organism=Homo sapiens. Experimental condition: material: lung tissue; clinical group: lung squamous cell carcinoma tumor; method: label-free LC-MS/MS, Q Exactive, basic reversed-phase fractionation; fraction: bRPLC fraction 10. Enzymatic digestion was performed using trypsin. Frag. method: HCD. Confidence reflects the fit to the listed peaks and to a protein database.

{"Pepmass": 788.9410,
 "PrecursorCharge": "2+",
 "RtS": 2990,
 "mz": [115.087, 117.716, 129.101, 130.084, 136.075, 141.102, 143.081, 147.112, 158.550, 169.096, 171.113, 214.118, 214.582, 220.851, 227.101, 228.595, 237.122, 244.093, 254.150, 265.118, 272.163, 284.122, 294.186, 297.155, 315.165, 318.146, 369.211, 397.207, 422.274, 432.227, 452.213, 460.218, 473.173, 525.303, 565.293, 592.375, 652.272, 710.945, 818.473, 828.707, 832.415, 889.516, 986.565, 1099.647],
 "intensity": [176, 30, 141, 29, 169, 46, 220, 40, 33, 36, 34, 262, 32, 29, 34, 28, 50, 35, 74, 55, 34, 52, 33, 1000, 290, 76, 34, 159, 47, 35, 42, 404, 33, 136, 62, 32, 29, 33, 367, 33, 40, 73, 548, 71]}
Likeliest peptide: [Carbamyl]-VATYLPAPEGLKFK
Match confidence: 99%
Mods: carbamylation on the N-terminus
Elemental formula: C75H117N17O20
Calculated mass: 1575.8661 Da
Error: +0.9 ppm
Bond coverage: 11 of 13
From protein: Tenascin (TNC, P24821)
Residues: 708-721
Organism: Homo sapiens
Observed mass: 1575.867 Da
Order taken from the database: P8-E9, G10-L11
Assigned peaks: a1 115.087, y1-H2O 129.101, y1-NH3 130.084, Imm-Y 136.075, internal PA-CO 141.102, b1 143.081, y1 147.112, internal PA 169.096, internal GL 171.113, b2 214.118, internal PE 227.101, internal TY-CO 237.122, internal TY 265.118, internal PEG 284.122, y2 294.186, b3-H2O 297.155, b3 315.165, internal PEGL 397.207, y3 422.274, internal PAPEG 452.213, b4-H2O 460.218, internal PEGLK 525.303, internal PAPEGL 565.293, y5 592.375, y7 818.473, y8 889.516, y9 986.565, y10 1099.647